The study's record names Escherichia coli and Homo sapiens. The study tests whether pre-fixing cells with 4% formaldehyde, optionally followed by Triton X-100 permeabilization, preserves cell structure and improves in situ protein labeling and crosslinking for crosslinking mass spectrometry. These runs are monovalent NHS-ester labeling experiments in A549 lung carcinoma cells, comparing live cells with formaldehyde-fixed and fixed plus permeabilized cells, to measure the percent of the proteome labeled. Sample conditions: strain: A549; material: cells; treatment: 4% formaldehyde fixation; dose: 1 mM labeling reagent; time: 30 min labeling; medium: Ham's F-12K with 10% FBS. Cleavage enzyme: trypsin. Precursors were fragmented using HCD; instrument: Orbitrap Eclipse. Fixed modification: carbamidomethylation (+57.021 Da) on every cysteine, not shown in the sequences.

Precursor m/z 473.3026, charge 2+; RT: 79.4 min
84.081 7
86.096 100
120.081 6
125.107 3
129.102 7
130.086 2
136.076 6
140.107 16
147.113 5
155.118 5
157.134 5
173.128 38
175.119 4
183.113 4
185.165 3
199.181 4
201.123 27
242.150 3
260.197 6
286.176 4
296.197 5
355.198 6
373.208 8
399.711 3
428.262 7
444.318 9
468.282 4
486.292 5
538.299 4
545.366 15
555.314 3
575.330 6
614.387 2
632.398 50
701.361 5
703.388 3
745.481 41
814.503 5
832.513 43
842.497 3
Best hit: LSLSTK[+56.0262]LK (0.90)
Modified residues: propionylation on K6 | Calculated mass: 944.5906 Da | Error: +0.0 ppm | Explained intensity: 80% | Backbone bonds with an ion: 7 of 7 | Protein match: Myosin-9 (MYH9, P35579) | Position in protein: 1325-1332 | Species: Homo sapiens | Order not fixed by the main ion series: none
Assignments: 84.08 imm. K-NH3, 86.10 imm. L/I, 129.10 y1-H2O, 130.09 y1-NH3, 147.11 y1, 173.13 a2, 183.11 b2-H2O, 201.12 b2, 260.20 y2, 286.18 TK[+56.0262] internal, 296.20 b3-H2O, 355.20 STK[+56.0262]-H2O internal, 373.21 STK[+56.0262] internal, 444.32 y3, 486.29 LSTK[+56.0262] internal, 545.37 y4, 614.39 y5-H2O, 632.40 y5, 745.48 y6, 814.50 y7-H2O, 832.51 y7